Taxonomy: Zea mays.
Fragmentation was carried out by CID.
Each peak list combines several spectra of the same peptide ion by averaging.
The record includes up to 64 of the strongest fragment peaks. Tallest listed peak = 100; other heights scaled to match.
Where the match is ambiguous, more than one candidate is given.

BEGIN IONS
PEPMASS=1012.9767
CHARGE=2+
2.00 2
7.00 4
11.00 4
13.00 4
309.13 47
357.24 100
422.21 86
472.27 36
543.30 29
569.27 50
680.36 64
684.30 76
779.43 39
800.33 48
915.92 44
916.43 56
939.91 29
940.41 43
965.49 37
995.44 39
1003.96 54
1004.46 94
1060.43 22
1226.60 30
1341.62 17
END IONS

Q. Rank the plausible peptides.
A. GHNIFDDGGFGEVHADPIK (confidence 99%)

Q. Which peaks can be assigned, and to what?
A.
309.13 → b3
357.24 → y3
422.21 → b4
472.27 → y4
543.30 → y5
569.27 → b5
680.36 → y6
684.30 → b6
779.43 → y7
915.92 → y17^2
916.43 → y17^2 iso1
939.91 → b18^2
940.41 → b18^2 iso1
965.49 → y9
1003.96 → precursor-H2O^2
1004.46 → precursor-NH3^2
1060.43 → b10
1226.60 → y12
1341.62 → y13

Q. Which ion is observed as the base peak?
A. Peak at m/z 357.24, assigned y3: the last 3 residues (PIK), charge 1+.